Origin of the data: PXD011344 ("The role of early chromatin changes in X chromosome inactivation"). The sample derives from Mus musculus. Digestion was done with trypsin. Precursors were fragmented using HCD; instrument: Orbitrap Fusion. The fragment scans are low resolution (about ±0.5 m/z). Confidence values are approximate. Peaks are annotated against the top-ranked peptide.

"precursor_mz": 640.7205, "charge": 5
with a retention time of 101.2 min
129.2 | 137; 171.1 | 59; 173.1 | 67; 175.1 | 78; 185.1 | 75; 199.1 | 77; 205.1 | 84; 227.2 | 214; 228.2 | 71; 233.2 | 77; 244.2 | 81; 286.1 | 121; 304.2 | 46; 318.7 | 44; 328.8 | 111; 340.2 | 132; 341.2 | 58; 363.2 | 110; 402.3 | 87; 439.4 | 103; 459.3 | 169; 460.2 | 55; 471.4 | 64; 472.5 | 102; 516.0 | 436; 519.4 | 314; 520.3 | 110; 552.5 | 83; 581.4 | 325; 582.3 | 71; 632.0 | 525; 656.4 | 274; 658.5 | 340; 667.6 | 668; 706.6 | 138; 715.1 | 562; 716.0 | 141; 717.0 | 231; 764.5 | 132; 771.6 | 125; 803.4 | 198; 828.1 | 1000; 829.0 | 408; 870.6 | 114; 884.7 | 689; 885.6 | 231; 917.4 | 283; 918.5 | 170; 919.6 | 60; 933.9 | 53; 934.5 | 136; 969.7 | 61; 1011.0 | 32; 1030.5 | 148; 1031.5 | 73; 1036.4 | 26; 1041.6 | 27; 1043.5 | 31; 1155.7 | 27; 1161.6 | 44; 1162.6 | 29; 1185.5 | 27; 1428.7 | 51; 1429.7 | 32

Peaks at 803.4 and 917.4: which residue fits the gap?
The separation is 114.0, consistent with asparagine (N) at residue mass 114.0.

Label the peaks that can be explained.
{"175.1": "y1 +R", "363.2": "y3 +ST", "519.4": "y5 +GV", "656.4": "y6 +H", "328.8": "y6 2+", "803.4": "y7 +F", "917.4": "y8 +N", "1030.5": "y9 +L", "1161.6": "y10 +M", "581.4": "y10 2+", "632.0": "y11 2+ +T", "717.0": "y13 2+ +VA", "244.2": "b2 +KD", "658.5": "b10 2+", "1428.7": "b11 +L", "715.1": "b11 2+", "828.1": "b13 2+ +PE", "552.5": "b13 3+", "884.7": "b14 2+ +L", "969.7": "b16 2+ +VA", "764.5": "y14-H2O 2+", "227.2": "b2-NH3", "1036.4": "b8-NH3", "1011.0": "b17-H2O 2+", "402.3": "y7 2+ or a3", "459.3": "y8 2+ or a4", "516.0": "y9 2+ or y14 3+", "667.6": "y18 3+ or y12 2+", "520.3": "y5 M+1", "918.5": "y8 M+1", "1031.5": "y9 M+1", "1162.6": "y10 M+1", "1429.7": "b11 M+1"}

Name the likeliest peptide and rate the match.
KDWGWKHDFDLPELVATMLNFHGVSTR
Estimated confidence: firm, 99%

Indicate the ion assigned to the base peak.
m/z 828.1 is due to b13 2+, that is, the first 13 residues (KDWGWKHDFDLPE), charge 2+.

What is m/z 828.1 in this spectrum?
At m/z 828.1: b13 2+, corresponding to the first 13 residues (KDWGWKHDFDLPE), charge 2+.